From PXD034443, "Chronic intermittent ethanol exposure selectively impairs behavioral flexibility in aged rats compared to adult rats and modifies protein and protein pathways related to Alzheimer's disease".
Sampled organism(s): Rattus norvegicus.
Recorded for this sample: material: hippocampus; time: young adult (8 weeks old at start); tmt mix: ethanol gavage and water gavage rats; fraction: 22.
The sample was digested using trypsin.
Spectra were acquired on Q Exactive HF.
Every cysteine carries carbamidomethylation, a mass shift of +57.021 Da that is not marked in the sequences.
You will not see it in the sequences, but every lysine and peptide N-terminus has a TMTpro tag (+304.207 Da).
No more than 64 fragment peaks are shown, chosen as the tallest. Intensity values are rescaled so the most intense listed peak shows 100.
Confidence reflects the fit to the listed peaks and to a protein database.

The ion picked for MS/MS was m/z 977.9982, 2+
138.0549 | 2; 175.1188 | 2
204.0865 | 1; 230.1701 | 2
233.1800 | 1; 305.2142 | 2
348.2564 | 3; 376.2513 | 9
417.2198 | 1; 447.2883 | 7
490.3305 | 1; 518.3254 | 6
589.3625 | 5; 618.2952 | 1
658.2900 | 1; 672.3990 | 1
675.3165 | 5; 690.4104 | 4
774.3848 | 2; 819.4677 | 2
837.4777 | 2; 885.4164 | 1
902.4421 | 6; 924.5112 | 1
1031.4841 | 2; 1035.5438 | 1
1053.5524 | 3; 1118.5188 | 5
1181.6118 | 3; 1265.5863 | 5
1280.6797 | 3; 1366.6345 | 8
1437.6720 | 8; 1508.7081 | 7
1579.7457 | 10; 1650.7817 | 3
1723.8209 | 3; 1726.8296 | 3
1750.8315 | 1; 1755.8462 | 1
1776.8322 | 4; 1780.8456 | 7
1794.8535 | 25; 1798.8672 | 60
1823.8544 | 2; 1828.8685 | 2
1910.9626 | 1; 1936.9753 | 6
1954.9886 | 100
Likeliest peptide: AAAATFSEQVGGGSGGAGR
Assignment confidence: very high, 99%
PTMs: only the fixed ones | Formula: C75[13C]7H132N24[15N]2O29 | Calculated monoisotopic mass: 1953.9829 Da | Explained intensity: 64% | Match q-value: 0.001
Assignments:
* 175.1188 = y1
* 305.2142 = cleaved tag
* 348.2564 = a1
* 376.2513 = b1
* 417.2198 = y5
* 447.2883 = b2
* 490.3305 = a3
* 518.3254 = b3
* 589.3625 = b4
* 618.2952 = y8
* 658.2900 = y9-NH3
* 672.3990 = b5-H2O
* 675.3165 = y9
* 690.4104 = b5
* 774.3848 = y10
* 819.4677 = b6-H2O
* 837.4777 = b6
* 885.4164 = y11-NH3
* 902.4421 = y11
* 924.5112 = b7
* 1031.4841 = y12
* 1035.5438 = b8-H2O
* 1053.5524 = b8
* 1118.5188 = y13
* 1181.6118 = b9
* 1265.5863 = y14
* 1280.6797 = b10
* 1366.6345 = y15
* 1437.6720 = y16
* 1508.7081 = y17
* 1579.7457 = y18
* 1954.9886 = prec